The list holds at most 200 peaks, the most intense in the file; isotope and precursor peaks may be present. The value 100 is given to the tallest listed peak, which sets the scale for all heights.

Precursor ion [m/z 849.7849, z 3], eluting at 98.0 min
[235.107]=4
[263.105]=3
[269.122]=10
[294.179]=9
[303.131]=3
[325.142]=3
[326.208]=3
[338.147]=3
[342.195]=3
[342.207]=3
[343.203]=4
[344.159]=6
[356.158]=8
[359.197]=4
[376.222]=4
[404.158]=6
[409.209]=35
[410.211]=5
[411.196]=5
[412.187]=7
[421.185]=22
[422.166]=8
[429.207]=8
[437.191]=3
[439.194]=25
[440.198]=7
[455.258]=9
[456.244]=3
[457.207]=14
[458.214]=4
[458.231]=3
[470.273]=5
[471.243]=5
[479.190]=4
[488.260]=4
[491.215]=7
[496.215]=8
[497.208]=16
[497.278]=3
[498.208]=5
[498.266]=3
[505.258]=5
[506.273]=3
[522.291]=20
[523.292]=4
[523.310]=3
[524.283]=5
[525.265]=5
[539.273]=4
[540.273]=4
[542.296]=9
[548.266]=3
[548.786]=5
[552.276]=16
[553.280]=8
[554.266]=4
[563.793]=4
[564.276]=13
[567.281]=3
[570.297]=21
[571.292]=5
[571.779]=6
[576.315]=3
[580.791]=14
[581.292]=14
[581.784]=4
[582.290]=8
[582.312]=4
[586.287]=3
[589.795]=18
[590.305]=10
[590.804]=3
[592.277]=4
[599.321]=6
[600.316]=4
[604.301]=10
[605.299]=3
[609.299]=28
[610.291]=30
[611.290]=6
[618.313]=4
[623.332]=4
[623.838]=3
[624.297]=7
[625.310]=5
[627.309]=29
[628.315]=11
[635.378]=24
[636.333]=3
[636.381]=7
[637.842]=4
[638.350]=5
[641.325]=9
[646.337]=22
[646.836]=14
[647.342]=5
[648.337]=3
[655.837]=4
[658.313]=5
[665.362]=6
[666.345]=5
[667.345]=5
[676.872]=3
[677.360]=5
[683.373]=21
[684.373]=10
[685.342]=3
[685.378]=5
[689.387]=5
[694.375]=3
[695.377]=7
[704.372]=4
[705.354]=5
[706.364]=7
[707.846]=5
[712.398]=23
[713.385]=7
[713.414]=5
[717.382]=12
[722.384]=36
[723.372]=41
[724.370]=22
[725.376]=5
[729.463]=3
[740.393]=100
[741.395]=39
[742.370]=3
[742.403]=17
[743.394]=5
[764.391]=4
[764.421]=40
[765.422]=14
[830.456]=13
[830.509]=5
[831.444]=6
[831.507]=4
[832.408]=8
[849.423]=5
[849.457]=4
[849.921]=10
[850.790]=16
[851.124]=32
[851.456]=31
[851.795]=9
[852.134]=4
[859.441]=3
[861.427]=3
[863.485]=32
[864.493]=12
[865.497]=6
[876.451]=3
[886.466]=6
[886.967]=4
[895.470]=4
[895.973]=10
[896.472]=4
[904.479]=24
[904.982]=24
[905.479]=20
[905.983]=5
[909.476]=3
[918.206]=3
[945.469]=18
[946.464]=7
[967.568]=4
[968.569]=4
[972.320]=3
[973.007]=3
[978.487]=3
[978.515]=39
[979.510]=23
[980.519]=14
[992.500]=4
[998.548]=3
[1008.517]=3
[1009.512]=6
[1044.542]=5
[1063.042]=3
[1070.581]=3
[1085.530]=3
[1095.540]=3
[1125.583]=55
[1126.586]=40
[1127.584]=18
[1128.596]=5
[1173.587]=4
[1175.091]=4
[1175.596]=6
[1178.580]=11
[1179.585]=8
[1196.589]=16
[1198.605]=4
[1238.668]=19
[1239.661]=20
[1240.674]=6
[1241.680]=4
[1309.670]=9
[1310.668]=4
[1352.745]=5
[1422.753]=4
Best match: EGVGNGLIPGNSTLIFDVELLDFK (50%) / EGVGNGLIPGNSTLLFDVELLDFK (50%)
I/L variants: identical fragment masses.
What each peak is, taking the likeliest candidate:
ion	m/z
internal-FD-CO	235.107
internal-FD	263.105
internal-PGN	269.122
y2	294.179
internal-NST	303.131
internal-PGNS	356.158
y3	409.209
y3 iso1	410.211
a5	429.207
b5-H2O	439.194
b5-H2O iso1	440.198
b5	457.207
b5 iso1	458.214
internal-ELLD	471.243
internal-FDVE	491.215
b6-H2O	496.215
y4	522.291
y4 iso1	523.292
b7-H2O	609.299
b7	627.309
b7 iso1	628.315
y5	635.378
y5 iso1	636.381
a8	712.398
b8-H2O	722.384
b8-NH3	723.372
b8-NH3 iso1	724.370
b8-NH3 iso2	725.376
b8	740.393
b8 iso1	741.395
b8 iso2	742.403
y6	764.421
y6 iso1	765.422
y7	863.485
y7 iso1	864.493
y7 iso2	865.497
b10-H2O	876.451
y16-H2O^2	895.470
y16-NH3^2	895.973
y16-NH3^2 iso1	896.472
y16^2	904.479
y16^2 iso1	904.982
y16^2 iso2	905.479
y16^2 iso3	905.983
y8	978.515
y8 iso1	979.510
a11	980.519
b11	1008.517
b12	1095.540
y9	1125.583
y9 iso1	1126.586
y9 iso2	1127.584
y9 iso3	1128.596
b13-H2O	1178.580
b13-H2O iso1	1179.585
b13	1196.589
y10	1238.668
y10 iso1	1239.661
y10 iso2	1240.674
y10 iso3	1241.680
b14	1309.670
b14 iso1	1310.668
b15	1422.753

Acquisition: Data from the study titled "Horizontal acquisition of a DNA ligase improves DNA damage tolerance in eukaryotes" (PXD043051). Taxonomy: Adineta vaga. The protease here was trypsin. Analysis was carried out on timsTOF Pro.